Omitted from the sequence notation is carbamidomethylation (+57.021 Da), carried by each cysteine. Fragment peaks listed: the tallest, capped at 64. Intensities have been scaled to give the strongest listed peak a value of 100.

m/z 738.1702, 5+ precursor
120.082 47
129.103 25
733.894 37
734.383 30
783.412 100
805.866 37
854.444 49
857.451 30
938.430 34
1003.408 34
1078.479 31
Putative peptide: HHISTVDCQPSGPASGMLVFVSGNLQLAGEEHALK (60%)
Peak identities: 120.08 = Imm-F, 129.10 = y1-H2O+, 733.89 = y14++, 783.41 = y7+, 854.44 = y8+, 938.43 = b18++, 1078.48 = b9+

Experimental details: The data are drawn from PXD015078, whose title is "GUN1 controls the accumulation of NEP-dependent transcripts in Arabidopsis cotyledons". Derived from Arabidopsis thaliana. Conditions of this sample: strain: Col-0; genotype: wild type; material: seedlings (cotyledons); treatment: lincomycin; time: 6 days after sowing; extract: soluble protein fraction. The proteins underwent trypsin digestion. For these measurements the instrument was Q Exactive.